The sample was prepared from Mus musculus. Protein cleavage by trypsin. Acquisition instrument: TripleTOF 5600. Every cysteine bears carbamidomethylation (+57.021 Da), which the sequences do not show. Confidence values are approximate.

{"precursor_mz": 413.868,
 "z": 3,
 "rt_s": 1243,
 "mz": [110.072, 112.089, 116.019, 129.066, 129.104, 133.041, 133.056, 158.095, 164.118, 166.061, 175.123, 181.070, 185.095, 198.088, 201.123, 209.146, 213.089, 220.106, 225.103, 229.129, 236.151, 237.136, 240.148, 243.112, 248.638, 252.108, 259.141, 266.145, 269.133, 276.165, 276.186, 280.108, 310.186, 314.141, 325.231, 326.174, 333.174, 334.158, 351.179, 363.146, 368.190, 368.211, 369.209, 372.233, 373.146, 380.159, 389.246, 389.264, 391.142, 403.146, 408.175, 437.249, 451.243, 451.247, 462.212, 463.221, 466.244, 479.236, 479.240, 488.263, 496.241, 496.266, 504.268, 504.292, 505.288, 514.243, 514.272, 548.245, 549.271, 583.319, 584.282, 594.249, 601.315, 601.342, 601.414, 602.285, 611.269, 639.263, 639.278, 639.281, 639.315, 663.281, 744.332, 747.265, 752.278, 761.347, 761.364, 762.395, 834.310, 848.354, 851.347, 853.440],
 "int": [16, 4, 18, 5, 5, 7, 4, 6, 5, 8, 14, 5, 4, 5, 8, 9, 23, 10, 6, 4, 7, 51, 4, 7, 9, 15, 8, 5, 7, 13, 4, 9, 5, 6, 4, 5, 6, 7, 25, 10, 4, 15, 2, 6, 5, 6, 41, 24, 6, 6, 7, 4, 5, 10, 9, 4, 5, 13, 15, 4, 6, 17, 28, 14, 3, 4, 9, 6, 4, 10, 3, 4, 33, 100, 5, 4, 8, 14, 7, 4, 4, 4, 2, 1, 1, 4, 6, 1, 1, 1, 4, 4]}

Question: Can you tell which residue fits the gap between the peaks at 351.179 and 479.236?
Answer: The difference is 128.057, which corresponds to glutamine (Q), residue mass 128.059.

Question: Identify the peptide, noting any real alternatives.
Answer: VHNQCPDITR
Match confidence: near certain

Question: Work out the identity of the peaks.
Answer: 110.07 immonium H, 112.09 immonium R-NH3, 158.10 y1-NH3, 213.09 int PD, 237.14 b2, 252.11 int HN, 259.14 y2-NH3, 276.17 y2, 326.17 int PDI, 333.17 b3-H2O, 351.18 b3, 389.25 y3, 451.24 a4, 462.21 b4-NH3, 479.24 b4, 504.27 y4, 583.32 y5-H2O, 601.34 y5, 611.27 a5, 639.26 b5, 744.33 y6-NH3, 761.36 y6, 834.31 b7-NH3, 851.35 b7

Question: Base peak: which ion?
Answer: The peak at m/z 601.342 comes from y5, that is, the last 5 residues (PDITR), charge 1+.